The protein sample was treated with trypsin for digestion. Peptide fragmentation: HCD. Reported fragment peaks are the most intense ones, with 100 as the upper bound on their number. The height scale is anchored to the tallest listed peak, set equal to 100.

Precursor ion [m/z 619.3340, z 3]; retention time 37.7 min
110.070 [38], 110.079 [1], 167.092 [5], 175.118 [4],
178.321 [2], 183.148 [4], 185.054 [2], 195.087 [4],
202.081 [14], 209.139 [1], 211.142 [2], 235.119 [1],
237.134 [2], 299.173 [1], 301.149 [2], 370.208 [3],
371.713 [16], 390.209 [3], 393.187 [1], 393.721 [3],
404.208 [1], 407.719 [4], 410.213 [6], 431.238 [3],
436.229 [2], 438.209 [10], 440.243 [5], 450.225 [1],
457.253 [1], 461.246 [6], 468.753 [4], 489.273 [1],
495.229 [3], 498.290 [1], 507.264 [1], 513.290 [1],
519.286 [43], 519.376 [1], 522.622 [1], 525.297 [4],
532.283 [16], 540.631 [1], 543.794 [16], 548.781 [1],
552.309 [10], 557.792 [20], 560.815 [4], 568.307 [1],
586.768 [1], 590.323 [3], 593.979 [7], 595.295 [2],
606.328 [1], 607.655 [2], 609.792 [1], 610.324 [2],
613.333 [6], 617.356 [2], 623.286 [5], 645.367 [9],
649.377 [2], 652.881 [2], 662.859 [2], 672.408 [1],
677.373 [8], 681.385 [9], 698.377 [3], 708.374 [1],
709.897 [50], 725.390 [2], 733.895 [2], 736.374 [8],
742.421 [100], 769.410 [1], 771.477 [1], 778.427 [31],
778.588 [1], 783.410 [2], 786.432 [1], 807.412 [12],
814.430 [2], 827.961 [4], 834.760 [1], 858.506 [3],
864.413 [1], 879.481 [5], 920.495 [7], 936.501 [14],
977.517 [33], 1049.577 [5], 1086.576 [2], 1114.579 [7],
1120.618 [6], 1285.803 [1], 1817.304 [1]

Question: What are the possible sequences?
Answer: SNVHGGAIALGHPLAASGAR (99%)

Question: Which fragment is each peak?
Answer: [(110.070, "imm. H"), (167.092, "internal-HG-CO"), (175.118, "y1"), (183.148, "internal-PL-CO"), (185.054, "b2-NH3"), (195.087, "internal-HG"), (202.081, "b2"), (209.139, "internal-VH-CO"), (211.142, "internal-PL"), (235.119, "internal-HP"), (237.134, "internal-VH"), (299.173, "internal-GGAI"), (301.149, "b3"), (371.713, "y8(2+)"), (390.209, "y4"), (404.208, "b9(2+)"), (410.213, "a4"), (431.238, "y9-H2O(2+)"), (438.209, "b4"), (440.243, "y9(2+)"), (461.246, "y5"), (468.753, "y10(2+)"), (495.229, "b5"), (519.286, "y17(3+)"), (525.297, "y11(2+)"), (532.283, "y6"), (548.781, "b12-H2O(2+)"), (552.309, "y18(3+)"), (557.792, "b12(2+)"), (560.815, "y12(2+)"), (590.323, "y19(3+)"), (595.295, "a7"), (613.333, "precursor-H2O(3+)"), (617.356, "y13(2+)"), (623.286, "b7"), (645.367, "y7"), (652.881, "y14(2+)"), (662.859, "b14(2+)"), (681.385, "y15(2+)"), (698.377, "b15(2+)"), (708.374, "a8"), (709.897, "y16(2+)"), (725.390, "y8-NH3"), (733.895, "b16(2+)"), (736.374, "b8"), (742.421, "y8"), (778.427, "y17(2+)"), (807.412, "b9"), (827.961, "y18(2+)"), (879.481, "y9"), (920.495, "b10"), (936.501, "y10"), (977.517, "b11"), (1049.577, "y11"), (1086.576, "a12"), (1114.579, "b12"), (1120.618, "y12")]